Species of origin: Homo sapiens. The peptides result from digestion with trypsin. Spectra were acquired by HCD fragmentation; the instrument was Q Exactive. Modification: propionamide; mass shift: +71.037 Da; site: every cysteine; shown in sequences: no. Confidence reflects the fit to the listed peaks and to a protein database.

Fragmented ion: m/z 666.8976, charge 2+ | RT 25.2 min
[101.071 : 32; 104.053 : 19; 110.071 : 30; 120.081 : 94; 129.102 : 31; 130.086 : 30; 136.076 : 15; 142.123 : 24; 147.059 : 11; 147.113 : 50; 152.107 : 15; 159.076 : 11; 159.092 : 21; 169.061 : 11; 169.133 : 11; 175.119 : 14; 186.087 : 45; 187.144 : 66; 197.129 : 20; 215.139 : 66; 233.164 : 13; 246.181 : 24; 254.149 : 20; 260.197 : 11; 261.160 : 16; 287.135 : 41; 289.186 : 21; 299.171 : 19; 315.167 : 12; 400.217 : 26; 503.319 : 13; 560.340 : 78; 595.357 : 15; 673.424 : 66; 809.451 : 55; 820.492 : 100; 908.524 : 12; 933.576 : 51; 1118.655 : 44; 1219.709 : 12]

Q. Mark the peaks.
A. 101.07 immonium Q, 120.08 immonium F, 129.10 y1-H2O, 130.09 y1-NH3, 147.11 y1, 159.08 int TG, 186.09 int GQ, 187.14 a2, 197.13 b2-H2O, 215.14 b2, 233.16 int LF-CO, 246.18 y2, 254.15 b3-H2O, 261.16 int LF, 287.14 int TGQ, 299.17 int GQL, 315.17 int LGGS, 400.22 b4, 503.32 y5, 560.34 y6, 673.42 y7, 820.49 y8, 933.58 y9, 1118.66 y11, 1219.71 y12

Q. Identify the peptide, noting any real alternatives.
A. LTGQLFLGGSIVK, 0.99

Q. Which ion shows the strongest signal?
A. Assignment for m/z 820.492: y8, i.e. the last 8 residues (FLGGSIVK), charge 1+.

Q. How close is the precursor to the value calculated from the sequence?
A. The error is -0.5 ppm relative to the theoretical m/z of 666.8979.

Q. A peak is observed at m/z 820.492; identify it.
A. The peak at m/z 820.492 comes from y8, that is, the last 8 residues (FLGGSIVK), charge 1+.

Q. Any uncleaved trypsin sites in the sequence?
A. No missed sites.